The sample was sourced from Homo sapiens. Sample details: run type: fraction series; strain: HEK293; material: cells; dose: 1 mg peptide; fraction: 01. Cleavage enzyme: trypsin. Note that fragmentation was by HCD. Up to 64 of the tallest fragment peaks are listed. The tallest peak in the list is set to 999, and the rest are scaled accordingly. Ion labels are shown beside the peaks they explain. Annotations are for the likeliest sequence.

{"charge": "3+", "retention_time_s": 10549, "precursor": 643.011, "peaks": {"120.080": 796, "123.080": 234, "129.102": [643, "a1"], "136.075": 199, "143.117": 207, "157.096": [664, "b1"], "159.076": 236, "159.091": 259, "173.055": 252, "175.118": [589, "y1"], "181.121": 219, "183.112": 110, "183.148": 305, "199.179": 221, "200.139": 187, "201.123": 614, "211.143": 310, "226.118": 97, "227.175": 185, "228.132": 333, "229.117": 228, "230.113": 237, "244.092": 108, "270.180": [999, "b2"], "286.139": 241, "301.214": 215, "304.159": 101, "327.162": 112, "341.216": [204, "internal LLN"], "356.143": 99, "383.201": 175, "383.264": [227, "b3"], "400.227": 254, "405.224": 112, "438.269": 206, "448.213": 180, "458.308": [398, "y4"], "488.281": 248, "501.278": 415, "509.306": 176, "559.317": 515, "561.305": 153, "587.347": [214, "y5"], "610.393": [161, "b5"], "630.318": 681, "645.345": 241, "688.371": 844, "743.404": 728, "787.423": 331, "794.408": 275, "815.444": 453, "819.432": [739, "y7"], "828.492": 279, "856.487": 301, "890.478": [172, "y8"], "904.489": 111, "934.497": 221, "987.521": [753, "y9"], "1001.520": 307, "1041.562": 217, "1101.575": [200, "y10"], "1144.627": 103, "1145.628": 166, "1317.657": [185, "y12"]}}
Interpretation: [Carbamyl]-LLLNLSENPAMTEGLLR (prob. 0.99)
Mods: carbamylation on the N-terminus | Calculated monoisotopic mass: 1926.0244 Da | Share of listed intensity explained: 31% | Backbone bonds with an ion: 11 of 16 | From protein: Armadillo repeat-containing protein 10 (ARMC10, Q8N2F6) | Position in protein: 241-257 | Protein's organism: Homo sapiens